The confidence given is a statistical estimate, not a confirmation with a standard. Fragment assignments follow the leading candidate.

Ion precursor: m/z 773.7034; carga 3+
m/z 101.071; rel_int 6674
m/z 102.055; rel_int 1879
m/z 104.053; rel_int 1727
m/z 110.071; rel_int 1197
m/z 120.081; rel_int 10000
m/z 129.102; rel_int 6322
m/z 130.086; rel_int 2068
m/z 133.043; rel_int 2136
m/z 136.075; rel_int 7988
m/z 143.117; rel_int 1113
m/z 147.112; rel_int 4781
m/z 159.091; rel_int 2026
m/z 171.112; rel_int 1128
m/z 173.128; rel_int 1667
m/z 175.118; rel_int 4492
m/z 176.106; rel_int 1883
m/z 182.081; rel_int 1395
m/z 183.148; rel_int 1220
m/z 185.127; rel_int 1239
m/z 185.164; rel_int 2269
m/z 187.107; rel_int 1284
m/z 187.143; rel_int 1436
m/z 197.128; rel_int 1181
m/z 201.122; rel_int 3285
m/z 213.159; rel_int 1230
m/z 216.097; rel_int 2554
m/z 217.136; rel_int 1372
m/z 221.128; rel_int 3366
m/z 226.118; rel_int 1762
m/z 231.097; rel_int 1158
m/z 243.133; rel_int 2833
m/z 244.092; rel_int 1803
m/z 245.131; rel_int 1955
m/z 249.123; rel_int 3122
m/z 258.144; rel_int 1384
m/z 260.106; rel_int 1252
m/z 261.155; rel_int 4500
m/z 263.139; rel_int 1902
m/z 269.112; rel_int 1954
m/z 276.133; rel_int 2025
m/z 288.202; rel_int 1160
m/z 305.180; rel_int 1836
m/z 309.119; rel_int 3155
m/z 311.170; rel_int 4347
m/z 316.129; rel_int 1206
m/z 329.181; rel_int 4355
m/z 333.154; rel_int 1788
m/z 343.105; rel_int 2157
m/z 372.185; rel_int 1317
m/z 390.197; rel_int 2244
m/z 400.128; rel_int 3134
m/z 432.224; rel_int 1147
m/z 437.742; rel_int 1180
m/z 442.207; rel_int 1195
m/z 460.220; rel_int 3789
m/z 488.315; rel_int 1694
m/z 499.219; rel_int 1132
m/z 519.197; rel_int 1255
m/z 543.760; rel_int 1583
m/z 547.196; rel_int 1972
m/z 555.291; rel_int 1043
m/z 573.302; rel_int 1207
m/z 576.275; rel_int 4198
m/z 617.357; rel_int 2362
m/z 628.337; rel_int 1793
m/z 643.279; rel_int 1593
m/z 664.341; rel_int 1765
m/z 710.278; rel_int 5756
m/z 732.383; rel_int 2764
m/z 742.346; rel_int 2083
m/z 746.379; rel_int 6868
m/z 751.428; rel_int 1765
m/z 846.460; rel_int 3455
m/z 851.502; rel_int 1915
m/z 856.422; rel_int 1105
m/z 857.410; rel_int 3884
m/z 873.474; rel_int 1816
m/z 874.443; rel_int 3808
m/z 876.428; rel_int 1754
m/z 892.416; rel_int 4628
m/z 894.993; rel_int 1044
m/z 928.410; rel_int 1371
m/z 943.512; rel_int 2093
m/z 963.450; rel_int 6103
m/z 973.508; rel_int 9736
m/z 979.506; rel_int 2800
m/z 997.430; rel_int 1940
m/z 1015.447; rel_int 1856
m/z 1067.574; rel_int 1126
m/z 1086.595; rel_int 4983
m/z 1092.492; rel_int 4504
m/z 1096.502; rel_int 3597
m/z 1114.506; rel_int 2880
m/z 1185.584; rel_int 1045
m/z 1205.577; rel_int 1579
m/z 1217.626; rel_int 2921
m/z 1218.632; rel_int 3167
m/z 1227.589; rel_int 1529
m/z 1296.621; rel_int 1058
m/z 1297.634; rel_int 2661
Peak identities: {"175.118": "y1", "288.202": "y2", "488.315": "y4", "617.357": "y5", "732.383": "y6", "892.416": "y7", "963.450": "y8", "1092.492": "y9", "1205.577": "y10", "643.279": "b5", "742.346": "b6", "928.410": "b8", "1015.447": "b9", "1114.506": "b10", "1227.589": "b11", "997.430": "b9-H2O", "499.219": "b9-H2O^2+", "1096.502": "b10-H2O", "201.122": "a2", "102.055": "imm. E", "110.071": "imm. H", "133.043": "imm. C(cam)", "136.075": "imm. Y"}
Assignment: LDYNHVGESVIEAC(+57.02)DESLLR [near certain]
Mods: carbamidomethylation on C14
Chemical formula: C98H155N27O36S
Precursor mass error: +1.5 ppm
Bonds covered: 13 of 19
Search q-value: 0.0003
Neutral mass: 2318.088 Da
Residues the ladder does not order: L1-H5, G7-E8, S17-L18

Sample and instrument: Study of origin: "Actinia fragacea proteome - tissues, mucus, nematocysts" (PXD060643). Taxonomy: Actinia fragacea. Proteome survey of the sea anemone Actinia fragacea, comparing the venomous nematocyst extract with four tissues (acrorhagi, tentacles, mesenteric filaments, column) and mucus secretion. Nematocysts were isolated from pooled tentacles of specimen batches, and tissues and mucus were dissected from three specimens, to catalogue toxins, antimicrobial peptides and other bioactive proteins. Recorded for this sample: material: nematocysts; extract: SDT buffer protein extract, trypsin digest. enzyme=trypsin. Recorded on Q Exactive HF.